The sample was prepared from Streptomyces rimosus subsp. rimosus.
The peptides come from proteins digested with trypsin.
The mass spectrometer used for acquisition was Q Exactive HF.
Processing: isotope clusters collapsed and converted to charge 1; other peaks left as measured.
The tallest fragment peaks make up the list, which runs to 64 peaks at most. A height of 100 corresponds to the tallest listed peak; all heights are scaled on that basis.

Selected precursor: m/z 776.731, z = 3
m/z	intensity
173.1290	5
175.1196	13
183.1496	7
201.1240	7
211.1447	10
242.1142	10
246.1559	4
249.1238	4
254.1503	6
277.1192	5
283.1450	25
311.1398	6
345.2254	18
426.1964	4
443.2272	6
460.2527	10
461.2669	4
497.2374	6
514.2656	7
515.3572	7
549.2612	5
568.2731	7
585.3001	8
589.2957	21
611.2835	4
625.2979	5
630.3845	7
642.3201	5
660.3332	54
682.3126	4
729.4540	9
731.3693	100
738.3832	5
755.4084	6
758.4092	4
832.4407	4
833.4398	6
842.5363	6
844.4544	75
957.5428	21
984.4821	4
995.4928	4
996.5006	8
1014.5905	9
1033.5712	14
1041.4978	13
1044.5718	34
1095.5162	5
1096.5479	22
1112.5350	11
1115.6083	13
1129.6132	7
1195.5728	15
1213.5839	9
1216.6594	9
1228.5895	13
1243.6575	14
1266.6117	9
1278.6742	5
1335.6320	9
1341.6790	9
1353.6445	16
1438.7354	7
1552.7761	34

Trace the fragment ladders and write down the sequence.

Taking the precursor at m/z 776.731 with its charge of 3+, we get a neutral mass of 2327.171 Da.

y series from the C-terminal end, starting value H2O + H+ (19.018):
y1 175.1196: +156.1018 = R
y2 246.1559: +71.0363 = A
y3 345.2254: +99.0695 = V
y4 460.2527: +115.0273 = D
y5 589.2957: +129.0430 = E
y6 660.3332: +71.0375 = A
y7 731.3693: +71.0361 = A
y8 844.4544: +113.0851 = L/I
y9 957.5428: +113.0884 = L/I
y10 1044.5718: +87.0290 = S
y11 1115.6083: +71.0365 = A
y12 1216.6594: +101.0511 = T
Subtract the last y ion from the whole peptide (MH+): 1111.52 = an unresolved gap

Reading the b ions from the N-terminus, with a proton (1.007) as the start:
b2 201.1240: +200.1167 = possibly L/I + S, or T + V (order not shown)
b ion 443.2272: +242.1032 = possibly N + Q (order not shown)
b ion 514.2656: +71.0384 = A
b ion 585.3001: +71.0345 = A
b ion 642.3201: +57.0200 = G
b ion 755.4084: +113.0883 = L/I
b ion 984.4821: +229.0737 = possibly D + N (order not shown)
b ion 1041.4978: +57.0157 = G
b ion 1112.5350: +71.0372 = A
b ion 1213.5839: +101.0489 = T

From these steps alone: (200.1167 Da)(242.1032 Da)AAGL(229.0737 Da)GATASLLAAEDVAR. L = Leu or Ile.

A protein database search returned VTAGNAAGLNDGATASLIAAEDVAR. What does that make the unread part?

- VT: calculated 200.116, observed 200.1167
- AGN: calculated 242.102, observed 242.1032
- ND: calculated 229.070, observed 229.0737
Its calculated mass is 2327.172 Da, and the precursor gives 2327.171.

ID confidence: 99%
Fragment annotation: 173.1290 [a2] | 175.1196 [y1] | 201.1240 [b2] | 246.1559 [y2] | 254.1503 [b3-H2O] | 345.2254 [y3] | 426.1964 [b5-NH3] | 443.2272 [b5] | 460.2527 [y4] | 497.2374 [b6-NH3] | 514.2656 [b6] | 568.2731 [b7-NH3] | 585.3001 [b7] | 589.2957 [y5] | 625.2979 [b8-NH3] | 642.3201 [b8] | 660.3332 [y6] | 731.3693 [y7] | 738.3832 [b9-NH3] | 755.4084 [b9] | 844.4544 [y8] | 957.5428 [y9] | 984.4821 [b11] | 1041.4978 [b12] | 1044.5718 [y10] | 1095.5162 [b13-NH3] | 1112.5350 [b13] | 1115.6083 [y11] | 1195.5728 [b14-H2O] | 1213.5839 [b14] | 1216.6594 [y12] | 1266.6117 [b15-H2O] | 1353.6445 [b16-H2O]